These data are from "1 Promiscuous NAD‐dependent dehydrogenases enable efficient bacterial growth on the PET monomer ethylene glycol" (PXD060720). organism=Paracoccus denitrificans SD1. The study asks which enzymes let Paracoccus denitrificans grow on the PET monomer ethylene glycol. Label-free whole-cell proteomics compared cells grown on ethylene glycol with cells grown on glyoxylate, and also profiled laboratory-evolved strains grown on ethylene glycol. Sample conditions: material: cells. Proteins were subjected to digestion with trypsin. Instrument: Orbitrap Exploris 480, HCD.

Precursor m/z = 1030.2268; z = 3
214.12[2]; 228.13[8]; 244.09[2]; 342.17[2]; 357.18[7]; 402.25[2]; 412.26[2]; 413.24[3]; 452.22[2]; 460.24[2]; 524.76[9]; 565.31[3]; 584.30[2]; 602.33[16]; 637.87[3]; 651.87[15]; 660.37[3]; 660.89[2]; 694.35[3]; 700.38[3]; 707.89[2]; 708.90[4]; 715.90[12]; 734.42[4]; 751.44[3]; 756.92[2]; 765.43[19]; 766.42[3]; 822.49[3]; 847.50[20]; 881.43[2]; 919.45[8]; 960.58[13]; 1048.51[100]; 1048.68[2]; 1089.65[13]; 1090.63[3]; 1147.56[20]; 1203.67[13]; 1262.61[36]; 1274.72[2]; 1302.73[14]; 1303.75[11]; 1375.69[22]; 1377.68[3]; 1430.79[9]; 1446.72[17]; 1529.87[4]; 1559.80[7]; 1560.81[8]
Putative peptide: LLAHVEAILENVQVLALDVPADAEYGGIR - very strong
Mods: none
Theoretical neutral mass: 3087.6605 Da
Precursor mass error: -0.6 ppm
Matched intensity: 86%
Backbone bonds with an ion: 16 of 28
Protein: Ribonuclease VapC (vapC, A1AZA1)
Position in protein: 56-84
Protein's organism: Paracoccus denitrificans
Order taken from the database: L1-A7, P20-A23, G26-R29
Explained peaks:
214.12[2] "NV internal"; 228.13[8] "VQ internal"; 244.09[2] "EN internal"; 342.17[2] "NVQ internal"; 357.18[7] "LEN internal"; 402.25[2] "y4"; 412.26[2] "QVLA internal"; 413.24[3] "VEAI internal"; 452.22[2] "unknown"; 460.24[2] "unknown"; 524.76[9] "y10^2+"; 565.31[3] "y5"; 584.30[2] "unknown"; 602.33[16] "b11^2+"; 637.87[3] "unknown"; 651.87[15] "b12^2+"; 660.37[3] "unknown"; 660.89[2] "unknown"; 694.35[3] "y6"; 700.38[3] "unknown"; 707.89[2] "unknown"; 708.90[4] "unknown"; 715.90[12] "b13^2+"; 734.42[4] "b7"; 751.44[3] "unknown"; 756.92[2] "b14-17^2+"; 765.43[19] "b14^2+"; 766.42[3] "unknown"; 822.49[3] "unknown"; 847.50[20] "b8"; 881.43[2] "unknown"; 919.45[8] "unknown"; 960.58[13] "b9"; 1048.51[100] "y10"; 1048.68[2] "unknown"; 1089.65[13] "b10"; 1090.63[3] "unknown"; 1147.56[20] "y11"; 1203.67[13] "b11"; 1262.61[36] "y12"; 1274.72[2] "unknown"; 1302.73[14] "b12"; 1303.75[11] "unknown"; 1375.69[22] "y13"; 1377.68[3] "unknown"; 1430.79[9] "b13"; 1446.72[17] "y14"; 1529.87[4] "b14"; 1559.80[7] "y15"; 1560.81[8] "y15 isotope"